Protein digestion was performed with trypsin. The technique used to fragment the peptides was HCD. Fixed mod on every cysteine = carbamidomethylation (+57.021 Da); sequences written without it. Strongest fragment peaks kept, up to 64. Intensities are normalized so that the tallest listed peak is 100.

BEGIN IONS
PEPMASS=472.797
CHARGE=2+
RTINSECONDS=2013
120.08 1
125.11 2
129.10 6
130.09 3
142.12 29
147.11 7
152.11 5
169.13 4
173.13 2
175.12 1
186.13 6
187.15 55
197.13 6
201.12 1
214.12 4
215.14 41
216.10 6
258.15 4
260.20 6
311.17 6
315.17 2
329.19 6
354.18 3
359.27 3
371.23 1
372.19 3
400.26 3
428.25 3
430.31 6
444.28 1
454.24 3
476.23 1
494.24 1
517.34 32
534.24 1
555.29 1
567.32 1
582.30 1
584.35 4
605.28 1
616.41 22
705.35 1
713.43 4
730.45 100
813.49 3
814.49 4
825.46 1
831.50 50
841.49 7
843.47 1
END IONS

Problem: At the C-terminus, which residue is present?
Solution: Residue: lysine (K).

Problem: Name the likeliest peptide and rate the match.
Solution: ITNVSAVIK 99%

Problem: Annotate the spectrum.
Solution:
- 147.11: y1
- 260.20: y2
- 359.27: y3
- 430.31: y4
- 517.34: y5
- 616.41: y6
- 730.45: y7
- 831.50: y8
- 215.14: b2
- 329.19: b3
- 428.25: b4
- 129.10: y1-H2O
- 130.09: y1-NH3
- 713.43: y7-NH3
- 813.49: y8-H2O
- 197.13: b2-H2O
- 311.17: b3-H2O
- 187.15: a2
- 400.26: a4
- 186.13: NV-CO internal
- 214.12: NV internal
- 216.10: TN internal
- 258.15: VSA internal
- 315.17: TNV internal
- 371.23: SAVI internal
- 372.19: NVSA internal